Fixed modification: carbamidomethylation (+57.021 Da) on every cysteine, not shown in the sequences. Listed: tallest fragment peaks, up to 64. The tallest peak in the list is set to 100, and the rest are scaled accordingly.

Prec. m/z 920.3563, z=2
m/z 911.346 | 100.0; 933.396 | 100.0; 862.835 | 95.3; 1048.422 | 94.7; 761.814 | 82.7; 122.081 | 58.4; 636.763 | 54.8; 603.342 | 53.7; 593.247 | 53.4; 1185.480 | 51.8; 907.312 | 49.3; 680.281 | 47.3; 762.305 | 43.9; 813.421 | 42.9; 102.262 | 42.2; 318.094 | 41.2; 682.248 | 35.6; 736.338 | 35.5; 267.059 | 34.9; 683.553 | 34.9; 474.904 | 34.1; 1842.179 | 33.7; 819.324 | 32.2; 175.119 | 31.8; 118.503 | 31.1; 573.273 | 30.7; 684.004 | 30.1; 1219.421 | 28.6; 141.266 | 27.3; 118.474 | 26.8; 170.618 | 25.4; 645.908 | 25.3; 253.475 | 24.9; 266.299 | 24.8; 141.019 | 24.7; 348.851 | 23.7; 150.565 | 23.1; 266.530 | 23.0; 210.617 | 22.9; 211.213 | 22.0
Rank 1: DSDYSSHDGSESSSHSR
Conf.: 99%
Calculated monoisotopic mass: 1838.6939 Da
Precursor error: +2.2 ppm
Share of listed intensity explained: 51%
Cleavages seen: 10 of 16
Ions assigned:
m/z 911.346 | 100.0 = precursor-18^2+; 933.396 | 100.0 = y9; 862.835 | 95.3 = y16^2+; 1048.422 | 94.7 = y10; 761.814 | 82.7 = y14^2+; 122.081 | 58.4 = unknown; 636.763 | 54.8 = y12^2+; 603.342 | 53.7 = unknown; 593.247 | 53.4 = y11^2+; 1185.480 | 51.8 = y11; 907.312 | 49.3 = b8; 680.281 | 47.3 = y13^2+; 762.305 | 43.9 = unknown; 813.421 | 42.9 = unknown; 102.262 | 42.2 = unknown; 318.094 | 41.2 = b3; 682.248 | 35.6 = unknown; 736.338 | 35.5 = unknown; 267.059 | 34.9 = unknown; 683.553 | 34.9 = unknown; 474.904 | 34.1 = unknown; 1842.179 | 33.7 = unknown; 819.324 | 32.2 = y15^2+; 175.119 | 31.8 = y1; 118.503 | 31.1 = unknown; 573.273 | 30.7 = y5; 684.004 | 30.1 = unknown; 1219.421 | 28.6 = unknown; 141.266 | 27.3 = unknown; 118.474 | 26.8 = unknown; 170.618 | 25.4 = unknown; 645.908 | 25.3 = unknown; 253.475 | 24.9 = unknown; 266.299 | 24.8 = unknown; 141.019 | 24.7 = unknown; 348.851 | 23.7 = unknown; 150.565 | 23.1 = unknown; 266.530 | 23.0 = unknown; 210.617 | 22.9 = unknown; 211.213 | 22.0 = unknown

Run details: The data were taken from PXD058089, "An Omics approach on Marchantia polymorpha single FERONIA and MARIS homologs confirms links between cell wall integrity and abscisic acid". Taxonomy: Marchantia polymorpha. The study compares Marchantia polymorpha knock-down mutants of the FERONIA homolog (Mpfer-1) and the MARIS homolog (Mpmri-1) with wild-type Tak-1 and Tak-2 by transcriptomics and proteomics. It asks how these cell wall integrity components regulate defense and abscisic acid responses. Thalli with rhizoids ground, urea/DTT extraction, chloroform-methanol precipitation, trypsin digest; pooled library SCX StageTip fractionation; EASY-nLC 1200 C18 nanoLC, Q Exactive Plus, data-dependent Top15 HCD. Experimental condition: run type: fraction series; material: thallus with rhizoids; pooled conditions: Tak-1, Tak-2, Mpfer-1, Mpmri-1; extract: strong cation exchange fractionation; fraction: SCX fraction 6. The enzyme used for digestion was trypsin. Instrument: Q Exactive Plus; fragmentation: HCD.